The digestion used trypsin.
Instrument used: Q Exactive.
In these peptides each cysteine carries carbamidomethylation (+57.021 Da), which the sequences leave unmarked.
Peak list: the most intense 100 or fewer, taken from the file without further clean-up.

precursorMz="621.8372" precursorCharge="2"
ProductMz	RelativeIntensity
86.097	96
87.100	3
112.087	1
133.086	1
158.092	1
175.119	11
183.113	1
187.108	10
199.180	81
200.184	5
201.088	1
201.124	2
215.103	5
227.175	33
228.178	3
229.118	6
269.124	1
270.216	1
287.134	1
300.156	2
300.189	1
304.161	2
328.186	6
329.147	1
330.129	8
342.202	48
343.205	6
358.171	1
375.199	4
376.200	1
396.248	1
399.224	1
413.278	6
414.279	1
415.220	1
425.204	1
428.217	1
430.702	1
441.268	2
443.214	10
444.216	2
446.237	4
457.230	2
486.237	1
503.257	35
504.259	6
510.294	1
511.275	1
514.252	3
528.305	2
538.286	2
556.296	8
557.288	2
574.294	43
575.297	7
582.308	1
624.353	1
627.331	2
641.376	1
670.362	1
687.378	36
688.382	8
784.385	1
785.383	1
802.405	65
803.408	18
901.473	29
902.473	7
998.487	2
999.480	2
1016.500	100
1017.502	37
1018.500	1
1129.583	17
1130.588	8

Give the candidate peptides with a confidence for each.
ILDVDLAGAAER (99%)

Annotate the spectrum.
1016.500: y10
86.097: imm(L/I)
199.180: a2
802.405: y8
342.202: b3
574.294: y6
1017.502: y10 isotope
687.378: y7
503.257: y5
227.175: b2
901.473: y9
803.408: y8 isotope
1129.583: y11
175.119: y1
187.108: int(DV-CO)
443.214: int(LDVD)
556.296: b5
330.129: int(DVD)
1130.588: y11 isotope
688.382: y7 isotope
575.297: y6 isotope
902.473: y9 isotope
229.118: int(LD)
328.186: int(LDV)
504.259: y5 isotope
413.278: a4
343.205: b3 isotope
200.184: a2 isotope
215.103: int(DV)
446.237: y4
375.199: y3
87.100: imm(L/I) isotope
228.178: b2 isotope
441.268: b4
538.286: b5-H2O
201.124: int(LD-CO)
300.156: int(DLA)
998.487: y10-H2O
304.161: y2
444.216: int(LDVD) isotope
528.305: a5
1018.500: y10 2nd isotope
287.134: y2-NH3
785.383: y8-NH3
358.171: y3-NH3
158.092: y1-NH3
399.224: int(VDLA)
376.200: y3 isotope
112.087: imm(R-NH3)
329.147: int(GAAE)
414.279: a4 isotope
201.088: int(AE)

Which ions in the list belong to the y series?
y1, y2, y3, y4, y5, y6, y7, y8, y9, y10 and y11.

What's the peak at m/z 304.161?
m/z 304.161 is assigned as y2, that is, the last 2 residues (ER), charge 1+.

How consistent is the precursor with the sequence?
The computed m/z is 621.8381; the error is therefore -1.4 ppm.